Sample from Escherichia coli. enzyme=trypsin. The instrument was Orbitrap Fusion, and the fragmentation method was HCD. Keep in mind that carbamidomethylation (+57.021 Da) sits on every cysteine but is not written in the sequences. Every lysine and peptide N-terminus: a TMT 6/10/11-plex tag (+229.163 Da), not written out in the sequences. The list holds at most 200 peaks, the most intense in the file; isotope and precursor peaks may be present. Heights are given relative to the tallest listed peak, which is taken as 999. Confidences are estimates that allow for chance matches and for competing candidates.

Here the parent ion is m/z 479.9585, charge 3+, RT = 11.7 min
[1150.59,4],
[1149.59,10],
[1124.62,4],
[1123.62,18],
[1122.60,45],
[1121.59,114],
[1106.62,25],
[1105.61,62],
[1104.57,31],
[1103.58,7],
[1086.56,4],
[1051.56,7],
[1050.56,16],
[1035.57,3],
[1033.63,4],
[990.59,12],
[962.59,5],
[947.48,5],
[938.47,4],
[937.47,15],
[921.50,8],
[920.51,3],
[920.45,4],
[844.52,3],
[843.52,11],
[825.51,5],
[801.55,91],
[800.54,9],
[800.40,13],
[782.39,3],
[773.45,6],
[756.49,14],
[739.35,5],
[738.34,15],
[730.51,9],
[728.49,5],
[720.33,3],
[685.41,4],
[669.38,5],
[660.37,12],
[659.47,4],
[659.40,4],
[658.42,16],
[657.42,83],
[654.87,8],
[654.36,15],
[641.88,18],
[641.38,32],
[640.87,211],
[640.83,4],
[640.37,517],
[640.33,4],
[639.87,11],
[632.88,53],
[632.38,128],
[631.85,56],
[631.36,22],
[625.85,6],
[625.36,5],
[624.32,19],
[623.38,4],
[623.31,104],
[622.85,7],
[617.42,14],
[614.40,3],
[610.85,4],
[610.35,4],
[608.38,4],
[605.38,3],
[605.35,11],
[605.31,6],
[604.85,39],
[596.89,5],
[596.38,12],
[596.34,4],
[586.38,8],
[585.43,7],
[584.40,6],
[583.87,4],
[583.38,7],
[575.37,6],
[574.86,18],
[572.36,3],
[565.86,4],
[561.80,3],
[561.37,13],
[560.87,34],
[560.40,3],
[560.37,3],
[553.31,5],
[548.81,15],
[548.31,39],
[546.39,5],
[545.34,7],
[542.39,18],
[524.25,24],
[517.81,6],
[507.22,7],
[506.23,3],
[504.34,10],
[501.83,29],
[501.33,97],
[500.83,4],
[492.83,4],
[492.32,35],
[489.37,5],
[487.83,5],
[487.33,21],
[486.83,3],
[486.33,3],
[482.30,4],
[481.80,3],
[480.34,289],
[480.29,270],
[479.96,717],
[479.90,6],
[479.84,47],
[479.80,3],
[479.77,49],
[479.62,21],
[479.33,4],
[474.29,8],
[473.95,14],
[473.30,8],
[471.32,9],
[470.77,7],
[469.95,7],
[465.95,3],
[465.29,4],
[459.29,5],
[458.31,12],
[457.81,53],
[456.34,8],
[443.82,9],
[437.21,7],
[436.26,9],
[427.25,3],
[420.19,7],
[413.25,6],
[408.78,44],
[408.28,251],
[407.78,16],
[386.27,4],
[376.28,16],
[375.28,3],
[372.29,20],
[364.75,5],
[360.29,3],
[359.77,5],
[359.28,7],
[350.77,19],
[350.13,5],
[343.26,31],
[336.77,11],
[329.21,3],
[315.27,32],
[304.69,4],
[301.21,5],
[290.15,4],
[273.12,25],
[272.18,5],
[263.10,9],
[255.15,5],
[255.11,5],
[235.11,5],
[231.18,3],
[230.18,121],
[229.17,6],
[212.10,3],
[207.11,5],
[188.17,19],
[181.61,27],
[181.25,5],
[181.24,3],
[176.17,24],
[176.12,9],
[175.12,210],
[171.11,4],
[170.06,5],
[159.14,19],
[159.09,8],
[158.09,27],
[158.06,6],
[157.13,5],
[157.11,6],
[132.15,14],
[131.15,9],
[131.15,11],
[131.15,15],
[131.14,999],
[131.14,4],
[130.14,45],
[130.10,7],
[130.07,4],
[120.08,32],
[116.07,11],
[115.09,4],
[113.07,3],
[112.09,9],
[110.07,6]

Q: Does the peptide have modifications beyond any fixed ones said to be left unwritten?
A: No reportable modification.

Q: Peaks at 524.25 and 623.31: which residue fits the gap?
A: It works out to 99.06, which fits valine (V) (residue mass 99.07).

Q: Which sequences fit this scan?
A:
1) IKDVSFDR, probability 0.99

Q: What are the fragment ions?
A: 131.14 reporter ion, 479.96 parent^3, 480.29 parent^3 iso1, 408.28 b(3)^2, 175.12 y(1), 632.38 b(7)^2, 623.31 y(5), 501.33 b(5)^2, 457.81 b(4)^2, 632.88 b(7)^2 iso1, 130.14 reporter ion, 408.78 b(3)^2 iso1, 548.31 y(7)^2, 492.32 b(5)-18^2, 120.08 imm(F), 315.27 a(1), 343.26 b(1), 501.83 b(5)^2 iso1, 158.09 y(1)-17, 273.12 y(2)-17, 524.25 y(4), 350.77 b(2)^2, 624.32 y(5) iso1, 574.86 b(6)^2, 131.15 reporter ion, 548.81 y(7)^2 iso1, 738.34 y(6), 473.95 parent-18^3, 458.31 b(4)^2 iso1, 131.15 reporter ion, 131.15 reporter ion, 176.12 y(1) iso1, 112.09 imm(R-17), 474.29 parent-18^3 iso1, 507.22 y(4)-17, 420.19 y(3)-17, 437.21 y(3), 157.11 y(1)-18, 605.31 y(5)-18, 575.37 b(6)^2 iso1, 739.35 y(6) iso1, 623.38 b(7)-18^2, 492.83 b(5)-18^2 iso1, 131.14 reporter ion, 565.86 b(6)-18^2, 290.15 y(2), 659.40 internal KDVS, 572.36 internal KDV, 720.33 y(6)-18, 506.23 y(4)-18

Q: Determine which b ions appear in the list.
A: b1, b2, b3, b4, b5, b6 and b7.